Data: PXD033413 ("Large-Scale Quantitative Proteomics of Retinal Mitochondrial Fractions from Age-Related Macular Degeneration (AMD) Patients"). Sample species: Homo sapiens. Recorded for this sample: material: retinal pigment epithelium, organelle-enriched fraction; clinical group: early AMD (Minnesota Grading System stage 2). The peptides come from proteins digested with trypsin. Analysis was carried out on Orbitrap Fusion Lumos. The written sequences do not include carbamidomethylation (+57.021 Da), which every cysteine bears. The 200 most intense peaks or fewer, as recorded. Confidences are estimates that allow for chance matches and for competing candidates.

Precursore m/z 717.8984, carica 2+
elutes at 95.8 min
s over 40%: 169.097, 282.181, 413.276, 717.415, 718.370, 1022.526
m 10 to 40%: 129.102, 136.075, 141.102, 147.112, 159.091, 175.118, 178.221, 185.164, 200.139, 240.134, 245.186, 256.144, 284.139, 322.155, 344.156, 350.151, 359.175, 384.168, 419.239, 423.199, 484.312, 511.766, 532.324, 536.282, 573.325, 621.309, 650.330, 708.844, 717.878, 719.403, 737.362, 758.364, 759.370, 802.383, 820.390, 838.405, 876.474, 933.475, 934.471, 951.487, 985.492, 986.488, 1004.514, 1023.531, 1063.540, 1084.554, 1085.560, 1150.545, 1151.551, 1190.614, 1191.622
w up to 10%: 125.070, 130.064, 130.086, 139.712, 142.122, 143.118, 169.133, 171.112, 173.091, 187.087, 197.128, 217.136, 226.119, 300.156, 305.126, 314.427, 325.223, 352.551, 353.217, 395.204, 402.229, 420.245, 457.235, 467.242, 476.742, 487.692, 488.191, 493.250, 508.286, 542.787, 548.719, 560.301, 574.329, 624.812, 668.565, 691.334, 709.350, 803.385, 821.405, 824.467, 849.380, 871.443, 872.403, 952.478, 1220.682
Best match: AVDHINSTIAPALI (firm, 99%)
PTMs: none
Chemical formula: C64H107N17O20
Calculated monoisotopic mass: 1433.7878 Da
Mass error: -3.9 ppm
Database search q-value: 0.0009
From protein: Gamma-enolase (ENO2, P09104)
Termini: one end was not made by the enzyme
Peaks accounted for:
* 143.118 = a2
* 171.112 = b2
* 240.134 = internal-APA
* 245.186 = y2
* 282.181 = internal-IAP
* 353.217 = internal-IAPA
* 395.204 = a4
* 413.276 = y4
* 423.199 = b4
* 467.242 = b9-H2O^2+
* 484.312 = y5
* 508.286 = a5
* 511.766 = b10^2+
* 536.282 = b5
* 650.330 = b6
* 737.362 = b7
* 820.390 = b8-H2O
* 838.405 = b8
* 933.475 = b9-H2O
* 934.471 = b9-H2O isotope
* 951.487 = b9
* 1004.514 = b10-H2O
* 1022.526 = b10
* 1023.531 = b10 isotope
* 1190.614 = b12
* 1191.622 = b12 isotope